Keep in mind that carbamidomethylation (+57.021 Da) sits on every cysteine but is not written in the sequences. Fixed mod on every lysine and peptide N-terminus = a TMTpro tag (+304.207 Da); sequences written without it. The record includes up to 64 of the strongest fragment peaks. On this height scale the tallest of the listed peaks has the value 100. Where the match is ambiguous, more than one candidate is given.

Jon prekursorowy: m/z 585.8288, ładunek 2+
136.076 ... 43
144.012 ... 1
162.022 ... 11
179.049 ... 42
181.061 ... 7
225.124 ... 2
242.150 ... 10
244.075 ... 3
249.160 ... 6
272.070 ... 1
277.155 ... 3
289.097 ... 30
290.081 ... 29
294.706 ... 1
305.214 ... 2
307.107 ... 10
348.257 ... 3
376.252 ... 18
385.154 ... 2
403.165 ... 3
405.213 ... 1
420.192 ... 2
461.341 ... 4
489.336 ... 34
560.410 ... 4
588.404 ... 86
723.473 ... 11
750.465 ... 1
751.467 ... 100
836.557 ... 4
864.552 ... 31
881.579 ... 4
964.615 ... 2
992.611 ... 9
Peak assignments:
136.076: immonium Y
179.049: y1
242.150: int LQ
249.160: int YL-CO
277.155: int YL
289.097: y2-H2O
290.081: y2-NH3
305.214: cleaved tag
307.107: y2
348.257: a1
376.252: b1
403.165: y3-NH3
405.213: int YLQ
420.192: y3
461.341: a2
489.336: b2
560.410: a3
588.404: b3
723.473: a4
751.467: b4
836.557: a5
864.552: b5
964.615: a6
992.611: b6
Possible sequences:
- AIVYLQC (prob. 0.99)
Formula: C47[13C]7H88N10[15N]2O14S; Theoretical neutral mass: 1169.6439 Da; Intensity explained: 94%; Bonds covered: 6 of 6; Protein: Unconventional myosin-Va (Myo5a, Q99104); Termini: one end was not made by the enzyme

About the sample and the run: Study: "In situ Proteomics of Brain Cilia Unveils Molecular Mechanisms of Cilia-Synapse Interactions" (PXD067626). Sample organism: Mus musculus. Experimental condition: extract: streptavidin-enriched biotinylated proteins; fraction: fraction 7. The proteins underwent trypsin digestion. How were the ions fragmented? By HCD.